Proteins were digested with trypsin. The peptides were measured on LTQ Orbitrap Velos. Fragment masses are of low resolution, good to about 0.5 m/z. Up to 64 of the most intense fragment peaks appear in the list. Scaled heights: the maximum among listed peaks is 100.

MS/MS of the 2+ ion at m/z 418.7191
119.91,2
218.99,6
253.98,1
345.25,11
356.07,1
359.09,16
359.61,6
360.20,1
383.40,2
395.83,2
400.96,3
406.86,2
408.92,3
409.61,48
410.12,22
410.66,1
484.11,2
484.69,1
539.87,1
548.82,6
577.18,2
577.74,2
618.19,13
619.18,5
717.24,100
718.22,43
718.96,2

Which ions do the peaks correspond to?
345.25 (y6^2) | 356.07 (b3 +FAH) | 717.24 (b6 +YVV) | 359.09 (b6^2) | 618.19 (y5 or b5) | 409.61 (prec-H2O^2) | 718.22 (b6+i)

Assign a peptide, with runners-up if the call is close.
FAHYVVT - 95%

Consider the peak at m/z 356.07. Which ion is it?
The ion b3 gives the peak at m/z 356.07; it corresponds to the first 3 residues (FAH), charge 1+.

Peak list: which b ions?
b3 and b6.

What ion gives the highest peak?
The ion observed at m/z 717.24 is b6. It represents the first 6 residues (FAHYVV), charge 1+.

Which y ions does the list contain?
y6.